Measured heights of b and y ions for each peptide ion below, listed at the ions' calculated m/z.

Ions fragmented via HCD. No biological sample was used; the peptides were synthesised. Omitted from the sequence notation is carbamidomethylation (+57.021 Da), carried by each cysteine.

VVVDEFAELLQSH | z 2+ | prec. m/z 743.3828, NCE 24
	mz 199.144 intensity 100 [b2]
	mz 1287.622 intensity 88 [y11]
	mz 1188.553 intensity 71 [y10]
	mz 944.484 intensity 56 [y8]
	mz 797.415 intensity 55 [y7]
	mz 726.378 intensity 37 [y6]
	mz 484.251 intensity 35 [y4]
	mz 371.167 intensity 34 [y3]
	mz 597.336 intensity 29 [y5]
	mz 644.314 intensity 29 [y11++]
	mz 1073.526 intensity 23 [y9]
	mz 298.213 intensity 22 [b3]
	mz 243.109 intensity 19 [y2]
	mz 542.282 intensity 17 [b5]
	mz 413.239 intensity 14 [b4]
	mz 1002.514 intensity 13 [b9]
	mz 689.350 intensity 12 [b6]
	mz 760.388 intensity 11 [b7]
	mz 1115.598 intensity 10 [b10]
	mz 889.430 intensity 9 [b8]
	mz 156.077 intensity 7 [y1]
	mz 693.849 intensity 7 [y12++]

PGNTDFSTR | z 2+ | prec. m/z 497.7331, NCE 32
	mz 897.406 intensity 100 [y8]
	mz 510.267 intensity 43 [y4]
	mz 840.385 intensity 38 [y7]
	mz 155.081 intensity 32 [b2]
	mz 625.294 intensity 28 [y5]
	mz 726.342 intensity 27 [y6]
	mz 269.124 intensity 20 [b3]
	mz 175.119 intensity 16 [y1]
	mz 363.199 intensity 11 [y3]
	mz 485.199 intensity 8 [b5]
	mz 276.167 intensity 4 [y2]
	mz 370.172 intensity 4 [b4]

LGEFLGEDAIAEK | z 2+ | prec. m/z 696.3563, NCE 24
	mz 832.405 intensity 100 [y8]
	mz 945.489 intensity 36 [y9]
	mz 447.224 intensity 30 [b4]
	mz 300.155 intensity 28 [b3]
	mz 1092.557 intensity 21 [y10]
	mz 560.308 intensity 19 [b5]
	mz 347.193 intensity 16 [y3]
	mz 171.113 intensity 12 [b2]
	mz 775.383 intensity 10 [y7]
	mz 646.341 intensity 9 [y6]
	mz 1278.621 intensity 8 [y12]
	mz 276.155 intensity 5 [y2]
	mz 546.782 intensity 5 [y10++]
	mz 147.113 intensity 4 [y1]
	mz 460.277 intensity 4 [y4]
	mz 531.314 intensity 4 [y5]
	mz 611.304 intensity 4 [y11++]
	mz 932.436 intensity 3 [b9]
	mz 1045.520 intensity 3 [b10]
	mz 1221.600 intensity 3 [y11]
	mz 473.248 intensity 2 [y9++]
	mz 617.329 intensity 2 [b6]
	mz 639.814 intensity 2 [y12++]
	mz 746.372 intensity 2 [b7]
	mz 861.399 intensity 1 [b8]
	mz 1116.557 intensity 1 [b11]
	mz 1245.600 intensity 1 [b12]

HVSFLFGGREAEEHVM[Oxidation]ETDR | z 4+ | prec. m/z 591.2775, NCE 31
	mz 709.325 intensity 100 [y18+++]
	mz 237.135 intensity 70 [b2]
	mz 730.352 intensity 60 [b13++]
	mz 667.272 intensity 30 [y5]
	mz 175.119 intensity 28 [y1]
	mz 742.348 intensity 26 [y19+++]
	mz 532.923 intensity 23 [b14+++]
	mz 889.892 intensity 21 [y15++]
	mz 520.236 intensity 16 [y4]
	mz 665.831 intensity 16 [b12++]
	mz 766.340 intensity 16 [y6]
	mz 516.724 intensity 12 [y8++]
	mz 631.292 intensity 12 [y16+++]
	mz 680.314 intensity 12 [y17+++]
	mz 798.881 intensity 12 [b14++]
	mz 816.358 intensity 12 [y14++]
	mz 946.434 intensity 12 [y16++]
	mz 383.674 intensity 9 [y6++]
	mz 452.203 intensity 9 [y7++]
	mz 391.194 intensity 7 [y3]
	mz 471.235 intensity 5 [b4]
	mz 584.319 intensity 5 [b5]
	mz 657.972 intensity 5 [b17+++]
	mz 729.997 intensity 5 [b19+++]
	mz 1063.484 intensity 5 [y18++]
	mz 324.167 intensity 2 [b3]
	mz 616.764 intensity 2 [y10++]
	mz 1019.968 intensity 2 [y17++]

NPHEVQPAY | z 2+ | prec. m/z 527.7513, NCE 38
	mz 705.331 intensity 100 [b6]
	mz 182.081 intensity 76 [y1]
	mz 577.273 intensity 76 [b5]
	mz 350.171 intensity 66 [y3]
	mz 478.204 intensity 49 [b4]
	mz 353.169 intensity 44 [b6++]
	mz 349.162 intensity 31 [b3]
	mz 253.118 intensity 29 [y2]
	mz 706.341 intensity 25 [y6]
	mz 289.140 intensity 13 [b5++]
	mz 401.696 intensity 13 [b7++]
	mz 212.103 intensity 8 [b2]
	mz 239.606 intensity 2 [b4++]
	mz 873.421 intensity 2 [b8]

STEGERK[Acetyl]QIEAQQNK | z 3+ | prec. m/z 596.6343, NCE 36
	mz 800.408 intensity 100 [y13++]
	mz 735.887 intensity 93 [y12++]
	mz 717.353 intensity 66 [y6]
	mz 189.087 intensity 65 [b2]
	mz 588.310 intensity 62 [y5]
	mz 261.156 intensity 54 [y2]
	mz 958.459 intensity 38 [b8]
	mz 830.437 intensity 37 [y7]
	mz 147.113 intensity 30 [y1]
	mz 389.214 intensity 20 [y3]
	mz 642.855 intensity 18 [y10++]
	mz 707.376 intensity 13 [y11++]
	mz 850.932 intensity 13 [y14++]
	mz 517.273 intensity 12 [y4]
	mz 700.344 intensity 12 [b12++]

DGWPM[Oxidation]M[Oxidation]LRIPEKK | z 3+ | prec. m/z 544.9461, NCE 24
	mz 637.852 intensity 100 [y10++]
	mz 359.135 intensity 10 [b3]
	mz 275.208 intensity 2 [y2]
	mz 589.325 intensity 2 [y9++]
	mz 730.891 intensity 2 [y11++]

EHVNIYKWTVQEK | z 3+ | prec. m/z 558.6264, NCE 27
	mz 790.409 intensity 100 [y6]
	mz 704.385 intensity 93 [y11++]
	mz 604.330 intensity 64 [y5]
	mz 654.851 intensity 50 [y10++]
	mz 267.109 intensity 43 [b2]
	mz 593.304 intensity 36 [b5]
	mz 541.287 intensity 29 [y8++]
	mz 756.367 intensity 29 [b6]
	mz 503.282 intensity 25 [y4]
	mz 918.504 intensity 25 [y7]
	mz 147.113 intensity 21 [y1]
	mz 459.756 intensity 18 [y7++]
	mz 366.177 intensity 14 [b3]
	mz 395.708 intensity 14 [y6++]
	mz 480.220 intensity 14 [b4]
	mz 597.830 intensity 11 [y9++]
	mz 276.155 intensity 7 [y2]
	mz 404.214 intensity 7 [y3]
	mz 535.775 intensity 7 [b8++]
	mz 586.298 intensity 7 [b9++]
	mz 884.462 intensity 7 [b7]
	mz 1081.568 intensity 7 [y8]
	mz 635.833 intensity 4 [b10++]
	mz 772.915 intensity 4 [y12++]

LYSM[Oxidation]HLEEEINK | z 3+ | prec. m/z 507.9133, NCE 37
	mz 261.156 intensity 100 [y2]
	mz 506.259 intensity 61 [y8++]
	mz 147.113 intensity 48 [y1]
	mz 874.452 intensity 43 [y7]
	mz 761.368 intensity 41 [y6]
	mz 374.240 intensity 27 [y3]
	mz 1011.511 intensity 27 [y8]
	mz 632.325 intensity 18 [y5]
	mz 503.282 intensity 17 [y4]
	mz 623.293 intensity 16 [y10++]
	mz 648.281 intensity 14 [b5]
	mz 277.155 intensity 11 [b2]
	mz 579.777 intensity 8 [y9++]
	mz 704.824 intensity 8 [y11++]
	mz 1148.493 intensity 4 [b9]
	mz 510.229 intensity 3 [b8++]
	mz 364.187 intensity 1 [b3]
	mz 1019.450 intensity 1 [b8]

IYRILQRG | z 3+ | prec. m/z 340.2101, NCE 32
	mz 453.269 intensity 100 [y7++]
	mz 586.367 intensity 29 [y5]
	mz 473.283 intensity 18 [y4]
	mz 371.738 intensity 12 [y6++]
	mz 546.340 intensity 11 [b4]
	mz 360.199 intensity 9 [y3]
	mz 433.256 intensity 6 [b3]
	mz 232.140 intensity 3 [y2]